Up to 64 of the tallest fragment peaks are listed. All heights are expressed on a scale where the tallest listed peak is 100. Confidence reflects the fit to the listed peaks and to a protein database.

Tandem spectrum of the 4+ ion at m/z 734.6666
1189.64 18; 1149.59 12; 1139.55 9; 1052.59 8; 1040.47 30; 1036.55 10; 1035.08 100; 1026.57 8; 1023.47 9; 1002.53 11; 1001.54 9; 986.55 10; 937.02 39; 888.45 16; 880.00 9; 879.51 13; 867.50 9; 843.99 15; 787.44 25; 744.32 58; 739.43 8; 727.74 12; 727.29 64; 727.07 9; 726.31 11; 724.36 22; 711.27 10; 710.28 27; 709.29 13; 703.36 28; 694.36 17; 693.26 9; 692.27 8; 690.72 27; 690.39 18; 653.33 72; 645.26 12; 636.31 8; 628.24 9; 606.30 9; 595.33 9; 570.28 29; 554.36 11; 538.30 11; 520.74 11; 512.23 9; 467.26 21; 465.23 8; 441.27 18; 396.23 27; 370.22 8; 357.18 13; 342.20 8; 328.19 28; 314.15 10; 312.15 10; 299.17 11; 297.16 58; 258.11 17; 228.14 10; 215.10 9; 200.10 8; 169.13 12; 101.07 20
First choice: VDILLNAQPVDALSALIHADNAVHIGKK (confidence 90%)
Elemental formula: C131H219N37O39; Theoretical neutral mass: 2934.6291 Da; Error: +2.8 ppm; Explained intensity: 41%; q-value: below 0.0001; Source protein: Elongation factor 4 (lepA, F0RGU4); Position in protein: 485-512; Neutral mass: 2934.637 Da; Residues the ladder does not order: V1-D2, N6-A7, S14-I17, A19-K28
Fragment annotation: y10 = 1052.59 | y11 = 1189.64 | y11(2+) = 595.33 | y15(2+) = 787.44 | y16(2+) = 843.99 | y17(2+) = 879.51 | y18(2+) = 937.02 | y19(2+) = 986.55 | y20(2+) = 1035.08 | y20(3+) = 690.39 | b2 = 215.10 | b3 = 328.19 | b4 = 441.27 | b5 = 554.36 | b7 = 739.43 | b8 = 867.50 | b20-H2O(2+) = 1026.57 | internal AQP = 297.16 | internal LNA = 299.17 | internal PVD = 312.15 | internal NAQ = 314.15 | internal DIL = 342.20 | internal AQPV = 396.23 | immonium Q = 101.07

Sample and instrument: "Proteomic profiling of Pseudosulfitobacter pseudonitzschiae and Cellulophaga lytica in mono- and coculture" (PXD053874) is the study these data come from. Species in the dataset: Cellulophaga lytica and Pseudosulfitobacter pseudonitzschiae. The sample: material: cells from agar colonies; medium: RMAR agar (1.2% agar). Proteolysis: trypsin. For these measurements the instrument was Orbitrap Exploris 480 and fragmentation was done by HCD.